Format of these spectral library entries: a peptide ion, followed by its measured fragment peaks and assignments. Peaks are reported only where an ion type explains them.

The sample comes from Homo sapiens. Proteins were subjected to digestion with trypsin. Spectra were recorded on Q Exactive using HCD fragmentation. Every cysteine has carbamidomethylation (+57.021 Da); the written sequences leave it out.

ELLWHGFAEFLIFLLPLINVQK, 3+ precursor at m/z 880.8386
```
1456.763/78 = b12
1343.682/226 = b11
1230.598/225 = b10
1184.745/75 = y10
1083.528/145 = b9
1037.674/77 = y9
954.487/48 = b8
924.591/209 = y8
811.506/941 = y7
794.483/50 = y7-NH3
728.886/48 = b12²⁺
714.453/42 = y6
679.354/33 = b5
672.344/176 = b11²⁺
665.402/57 = internal PLINVQ
615.803/215 = b10²⁺
601.369/135 = y5
542.268/38 = b9²⁺
537.341/200 = internal PLINV
488.284/214 = y4
471.258/44 = y4-NH3
438.272/181 = internal PLIN
406.256/132 = y7²⁺
374.243/122 = y3
348.155/35 = internal FAE
327.203/34 = internal INV
324.229/114 = internal LLP
277.118/40 = internal EF
275.172/69 = y2
261.160/247 = internal FL
258.146/77 = y2-NH3
257.161/36 = y2-H2O
243.134/49 = b2
233.165/162 = internal FL-CO
228.135/64 = internal IN
227.176/50 = internal LL
214.119/37 = internal NV
211.145/192 = internal LP
199.181/65 = internal LL-CO
186.124/46 = internal NV-CO
183.150/120 = internal LP-CO
159.092/74 = imm W
147.113/59 = y1
130.087/49 = y1-NH3
129.103/177 = y1-H2O
120.081/999 = imm F
110.072/49 = imm H
```
Certainty: almost certain, 98%